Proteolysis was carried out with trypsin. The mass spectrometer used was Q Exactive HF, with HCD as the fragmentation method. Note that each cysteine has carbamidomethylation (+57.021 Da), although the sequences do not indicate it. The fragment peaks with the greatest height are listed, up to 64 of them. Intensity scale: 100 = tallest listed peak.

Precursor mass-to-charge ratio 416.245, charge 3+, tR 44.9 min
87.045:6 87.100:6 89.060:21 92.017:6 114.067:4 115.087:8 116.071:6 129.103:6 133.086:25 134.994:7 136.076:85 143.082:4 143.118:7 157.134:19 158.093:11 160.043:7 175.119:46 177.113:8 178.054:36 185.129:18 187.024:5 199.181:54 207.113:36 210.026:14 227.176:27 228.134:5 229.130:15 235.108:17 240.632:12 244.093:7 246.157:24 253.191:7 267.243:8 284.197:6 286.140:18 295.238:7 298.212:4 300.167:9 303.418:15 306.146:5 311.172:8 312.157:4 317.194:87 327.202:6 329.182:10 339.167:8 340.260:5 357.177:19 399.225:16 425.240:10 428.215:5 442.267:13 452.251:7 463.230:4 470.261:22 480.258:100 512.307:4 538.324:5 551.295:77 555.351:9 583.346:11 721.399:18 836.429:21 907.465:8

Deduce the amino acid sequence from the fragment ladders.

The precursor is at m/z 416.245, its charge is 3+, and its neutral mass is 1245.713 Da.

y ions read from the C-terminal end; the starting point is water plus a proton (19.018):
y1 175.119: +156.101 = R
y2 246.157: +71.038 = A
y3 317.194: +71.037 = A
y4 480.258: +163.064 = Y
y5 551.295: +71.037 = A
y7 721.399: +170.104 = a gap, perhaps A + V, or G + L/I
y8 836.429: +115.030 = D
y9 907.465: +71.036 = A
From the last y ion to the intact peptide (MH+): 339.26 = a gap that this step does not resolve

From a start of one proton (1.007), the b ions read from the N-terminal end:
b2 227.176: +226.169 = perhaps L/I + L/I
b3 340.260: +113.084 = L/I
b 583.346: +243.086 = a gap, perhaps D + Q, or E + N, or G + W

From b 583.346, y 721.399 and the neutral mass: 57.02 = G
From b 583.346, y 551.295 and the neutral mass: 113.09 = L/I

These steps get as far as (226.169 Da)LADGLAYAAR, leaving the gaps open. Leu and Ile weigh the same, so both are written L.

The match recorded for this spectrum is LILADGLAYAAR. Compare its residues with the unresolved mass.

226.169 = LI (calculated 226.168)
Total: 1245.708 Da calculated, 1245.713 Da from the precursor.

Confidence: very strong, 99%
Labelled peaks: 480.258 y4, 317.194 y3, 136.076 imm Y, 551.295 y5, 199.181 a2, 175.119 y1, 207.113 internal AY-CO, 227.176 b2, 246.157 y2, 836.429 y8, 357.177 internal LADG, 157.134 internal LA-CO, 286.140 internal DGL, 721.399 y7, 185.129 internal LA, 235.108 internal AY, 229.130 y2-NH3, 240.632 y4++, 583.346 b6, 158.093 y1-NH3, 300.167 y3-NH3, 555.351 a6, 907.465 y9, 115.087 internal AA-CO, 244.093 internal ADG, 306.146 internal AYA, 340.260 b3, 298.212 internal ILA, 143.082 internal AA, 463.230 y4-NH3